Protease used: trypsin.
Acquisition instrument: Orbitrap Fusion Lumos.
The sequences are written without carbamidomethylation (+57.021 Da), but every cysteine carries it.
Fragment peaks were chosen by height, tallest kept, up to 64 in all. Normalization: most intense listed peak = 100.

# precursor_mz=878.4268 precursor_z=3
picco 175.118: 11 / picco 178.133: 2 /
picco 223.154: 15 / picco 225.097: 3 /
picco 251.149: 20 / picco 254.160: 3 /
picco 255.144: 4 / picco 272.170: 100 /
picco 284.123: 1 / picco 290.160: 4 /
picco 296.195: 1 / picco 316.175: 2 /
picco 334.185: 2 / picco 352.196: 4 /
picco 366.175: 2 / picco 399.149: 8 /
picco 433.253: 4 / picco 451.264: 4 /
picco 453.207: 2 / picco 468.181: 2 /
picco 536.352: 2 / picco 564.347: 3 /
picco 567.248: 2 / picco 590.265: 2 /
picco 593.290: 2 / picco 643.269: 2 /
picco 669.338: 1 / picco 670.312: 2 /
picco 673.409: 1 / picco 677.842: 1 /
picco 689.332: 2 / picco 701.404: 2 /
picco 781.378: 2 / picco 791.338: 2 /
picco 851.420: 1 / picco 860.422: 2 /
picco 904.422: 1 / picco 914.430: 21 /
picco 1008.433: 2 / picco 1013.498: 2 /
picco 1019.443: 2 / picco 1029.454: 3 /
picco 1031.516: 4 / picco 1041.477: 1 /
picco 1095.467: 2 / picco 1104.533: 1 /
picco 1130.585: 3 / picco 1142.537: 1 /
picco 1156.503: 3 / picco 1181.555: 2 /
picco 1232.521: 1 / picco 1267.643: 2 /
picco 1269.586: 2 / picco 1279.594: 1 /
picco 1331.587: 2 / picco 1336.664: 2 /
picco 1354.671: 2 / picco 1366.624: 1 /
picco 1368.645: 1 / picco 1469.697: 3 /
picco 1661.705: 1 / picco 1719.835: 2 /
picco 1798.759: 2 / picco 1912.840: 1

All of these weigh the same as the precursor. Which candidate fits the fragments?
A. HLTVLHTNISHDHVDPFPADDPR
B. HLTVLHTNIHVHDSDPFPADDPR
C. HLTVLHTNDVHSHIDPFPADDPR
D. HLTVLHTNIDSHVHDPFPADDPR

Option C, HLTVLHTNDVHSHIDPFPADDPR. Per candidate, the matched b and y ions number 13 for A, 13 for B, 21 for C and 13 for D.

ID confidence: 0.99
Fragment matches: 272.170 -> y2, 914.430 -> y8, 251.149 -> b2, 223.154 -> a2, 175.118 -> y1, 399.149 -> int(PADD), 1031.516 -> b9, 255.144 -> y2-NH3, 433.253 -> b4-H2O, 451.264 -> b4, 352.196 -> b3, 1130.585 -> b10, 564.347 -> b5, 1029.454 -> y9, 225.097 -> int(HS), 254.160 -> y2-H2O, 453.207 -> int(SHID), 860.422 -> b15++, 701.404 -> b6, 670.312 -> y6, 366.175 -> int(HID), 1336.664 -> b12-H2O, 536.352 -> a5, 1013.498 -> b9-H2O, 1354.671 -> b12, 1267.643 -> b11, 643.269 -> int(PFPADD), 334.185 -> b3-H2O, 468.181 -> int(HTND), 1181.555 -> b21++, 1719.835 -> b15, 851.420 -> b15-H2O++, 1142.537 -> y10, 677.842 -> b12++, 1366.624 -> y12, 284.123 -> int(PAD), 669.338 -> b12-NH3++, 1279.594 -> y11, 673.409 -> a6